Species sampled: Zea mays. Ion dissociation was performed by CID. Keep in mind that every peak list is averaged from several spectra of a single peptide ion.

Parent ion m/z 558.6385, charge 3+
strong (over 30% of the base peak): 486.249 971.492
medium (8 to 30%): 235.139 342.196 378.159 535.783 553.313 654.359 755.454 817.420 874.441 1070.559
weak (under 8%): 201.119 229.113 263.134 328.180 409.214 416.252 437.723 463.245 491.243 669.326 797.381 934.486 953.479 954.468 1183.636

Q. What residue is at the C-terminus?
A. Arginine, R.

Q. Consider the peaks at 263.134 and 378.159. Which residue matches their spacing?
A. gap=115.025; residue=aspartate (D); residue mass=115.027

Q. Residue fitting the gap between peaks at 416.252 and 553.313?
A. Difference 137.061, in line with histidine (H) (residue mass 137.059).

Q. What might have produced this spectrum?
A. YVDLIVPGYTHLQR
Posterior probability: 0.99

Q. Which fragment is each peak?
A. 416.252 = y3, 553.313 = y4, 654.359 = y5, 817.420 = y6, 409.214 = y6^2, 874.441 = y7, 437.723 = y7^2, 971.492 = y8, 486.249 = y8^2, 1070.559 = y9, 535.783 = y9^2, 1183.636 = y10, 263.134 = b2, 378.159 = b3, 491.243 = b4, 953.479 = y8-H2O, 954.468 = y8-NH3, 235.139 = a2, 463.245 = a4, 201.119 = internal DL-CO, 229.113 = internal DL, 328.180 = internal VDL, 342.196 = internal DLI, 669.326 = internal PGYTHL